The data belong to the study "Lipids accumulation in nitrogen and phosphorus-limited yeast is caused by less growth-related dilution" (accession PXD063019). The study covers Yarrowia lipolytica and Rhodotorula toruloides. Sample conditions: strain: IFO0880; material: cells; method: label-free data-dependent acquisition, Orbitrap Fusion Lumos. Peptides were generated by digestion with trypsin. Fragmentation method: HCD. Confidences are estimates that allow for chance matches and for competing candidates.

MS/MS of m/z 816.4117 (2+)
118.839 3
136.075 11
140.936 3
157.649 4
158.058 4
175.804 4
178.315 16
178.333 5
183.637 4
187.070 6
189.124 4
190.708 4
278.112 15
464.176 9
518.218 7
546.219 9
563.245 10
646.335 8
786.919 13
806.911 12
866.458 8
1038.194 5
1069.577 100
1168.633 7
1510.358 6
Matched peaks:
y6: 646.335
y10: 1069.577
y11 +V: 1168.633
b2 +GE: 187.070
b4 +YN: 464.176
b5 +V: 563.245
b5-NH3: 546.219
int. YN: 278.112
imm. Y: 136.075
Candidate peptides:
  GEYNVPVQVYAAHGK (fairly confident)
Theoretical neutral mass: 1630.8104 Da
Mass error: -0.9 ppm
Intensity explained: 63%
Backbone bonds with an ion: 4 of 14